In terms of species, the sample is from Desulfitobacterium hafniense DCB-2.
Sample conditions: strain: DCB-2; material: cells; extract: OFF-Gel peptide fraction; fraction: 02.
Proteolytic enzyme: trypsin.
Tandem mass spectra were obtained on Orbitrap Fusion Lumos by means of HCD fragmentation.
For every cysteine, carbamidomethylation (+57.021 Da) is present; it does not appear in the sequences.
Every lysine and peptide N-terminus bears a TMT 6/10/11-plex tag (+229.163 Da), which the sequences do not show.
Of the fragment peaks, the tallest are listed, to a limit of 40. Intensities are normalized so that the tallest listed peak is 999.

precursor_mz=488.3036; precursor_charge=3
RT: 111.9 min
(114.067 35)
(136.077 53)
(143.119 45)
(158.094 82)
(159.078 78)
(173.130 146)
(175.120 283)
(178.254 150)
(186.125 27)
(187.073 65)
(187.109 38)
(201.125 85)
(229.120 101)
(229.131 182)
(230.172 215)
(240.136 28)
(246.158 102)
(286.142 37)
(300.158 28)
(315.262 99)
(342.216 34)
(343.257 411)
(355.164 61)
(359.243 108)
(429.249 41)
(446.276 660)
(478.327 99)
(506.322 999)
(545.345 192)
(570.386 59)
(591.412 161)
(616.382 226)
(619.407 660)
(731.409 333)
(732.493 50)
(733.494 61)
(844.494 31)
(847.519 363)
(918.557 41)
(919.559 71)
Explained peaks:
y(1) +R	175.120
y(2) +A	246.158
y(3) +I	359.243
y(4) +S	446.276
y(5) +V	545.345
y(6) +A	616.382
y(7) +D	731.409
y(8) +I	844.494
b(1) +L	343.257
b(2) +Y	506.322
b(3) +I	619.407
b(4) +I	732.493
b(5) +D	847.519
b(6) +A	918.557
y(1)-NH3	158.094
y(2)-NH3	229.131
y(3)-NH3	342.216
y(4)-NH3	429.249
a(1)	315.262
a(2)	478.327
a(3)	591.412
int DA-CO	159.078
int SI-CO	173.130
int DA	187.073
int VS	187.109
int SI	201.125
int ID	229.120
int DAV	286.142
int IDA	300.158
immonium Y	136.077
tag ion	230.172
ID: LYIIDAVSIAR
P(correct): 99%
Molecular formula: C65[13C]4H116N15[15N]O18; Monoisotopic mass: 1461.8758 Da; Precursor error: +9.0 ppm; Explained intensity: 92%; Bonds covered: 10 of 10; Protein match: Pyruvate:ferredoxin oxidoreductase (Dhaf_0054, B8FY18); Position in protein: 538-548; Taxon: Desulfitobacterium hafniense; Neutral mass: 1461.889 Da